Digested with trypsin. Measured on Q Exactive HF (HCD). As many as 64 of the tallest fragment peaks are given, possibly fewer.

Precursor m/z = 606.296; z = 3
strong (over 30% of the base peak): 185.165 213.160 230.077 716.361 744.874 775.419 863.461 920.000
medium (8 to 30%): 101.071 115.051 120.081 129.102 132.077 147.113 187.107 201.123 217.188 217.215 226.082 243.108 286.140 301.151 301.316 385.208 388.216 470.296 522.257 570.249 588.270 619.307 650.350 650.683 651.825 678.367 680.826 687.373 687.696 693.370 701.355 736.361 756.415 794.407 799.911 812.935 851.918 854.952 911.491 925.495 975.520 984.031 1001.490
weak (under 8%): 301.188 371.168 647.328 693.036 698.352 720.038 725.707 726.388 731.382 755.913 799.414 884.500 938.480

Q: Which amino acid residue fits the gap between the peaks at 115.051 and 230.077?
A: The peaks are 115.026 apart, matching aspartate (D) with residue mass 115.027.

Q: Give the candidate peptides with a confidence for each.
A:
  GGDVSVCEWYRRVYK	0.99

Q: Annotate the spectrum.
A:
115.051 b2
129.102 y1-H2O
147.113 y1
230.077 b3
651.825 y9++
701.355 y10++
736.361 y11-NH3++
744.874 y11++
794.407 y12++
851.918 y13++
884.500 y6

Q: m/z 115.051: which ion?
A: The ion observed at m/z 115.051 is b2. It represents the first 2 residues (GG), charge 1+.

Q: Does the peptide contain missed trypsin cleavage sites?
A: Yes, 2; the enzyme did not cut after R11 and R12.

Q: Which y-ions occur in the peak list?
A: y1, y6, y9, y10, y11, y12 and y13.